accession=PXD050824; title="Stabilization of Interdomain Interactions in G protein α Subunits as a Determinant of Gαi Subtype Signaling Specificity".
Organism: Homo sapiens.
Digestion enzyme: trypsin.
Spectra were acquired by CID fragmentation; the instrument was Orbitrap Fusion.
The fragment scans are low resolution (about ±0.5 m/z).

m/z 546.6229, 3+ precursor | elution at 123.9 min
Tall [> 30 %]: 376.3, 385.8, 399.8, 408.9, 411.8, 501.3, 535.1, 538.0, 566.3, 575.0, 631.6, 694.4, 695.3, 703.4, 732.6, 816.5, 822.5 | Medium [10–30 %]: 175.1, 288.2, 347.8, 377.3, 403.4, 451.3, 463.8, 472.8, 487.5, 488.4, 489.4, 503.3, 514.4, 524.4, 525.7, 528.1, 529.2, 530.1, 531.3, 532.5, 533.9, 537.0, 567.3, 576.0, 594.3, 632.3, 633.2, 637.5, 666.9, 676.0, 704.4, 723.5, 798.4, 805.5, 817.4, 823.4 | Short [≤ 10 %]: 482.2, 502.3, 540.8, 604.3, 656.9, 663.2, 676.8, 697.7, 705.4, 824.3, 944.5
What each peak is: {"175.1": "y1 +R", "288.2": "y2 +I", "451.3": "y3 +Y", "566.3": "y4 +D", "694.4": "y5 +Q", "347.8": "y5^2+", "822.5": "y6 +Q", "411.8": "y6^2+", "531.3": "b3 +[TMT6plex]-MGL", "703.4": "b5 +DG", "816.5": "b6 +L", "408.9": "b6^2+", "944.5": "b7 +Q", "472.8": "b7^2+", "537.0": "b8^2+ +Q", "594.3": "b9^2+ +D", "676.0": "b10^2+ +Y", "732.6": "b11^2+ +I", "399.8": "b6-H2O^2+", "463.8": "b7-H2O^2+", "666.9": "b10-H2O^2+", "723.5": "b11-H2O^2+", "503.3": "a3", "540.8": "prec-H2O^3+", "567.3": "y4 M+1", "695.3": "y5 M+1", "704.4": "b5 M+1", "817.4": "b6 M+1", "823.4": "y6 M+1"}
Call: [TMT6plex]-MGLDGLQQDYIR (prob. 99%)
Calculated monoisotopic mass: 1636.8446 Da
Precursor mass error: +1.4 ppm
Backbone bonds with an ion: 8 of 11
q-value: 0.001
From protein: Calcium-transporting ATPase type 2C member 1 (ATP2C1, P98194)
Taxon: Homo sapiens
Order not fixed by the main ion series: M1-L3, D4-G5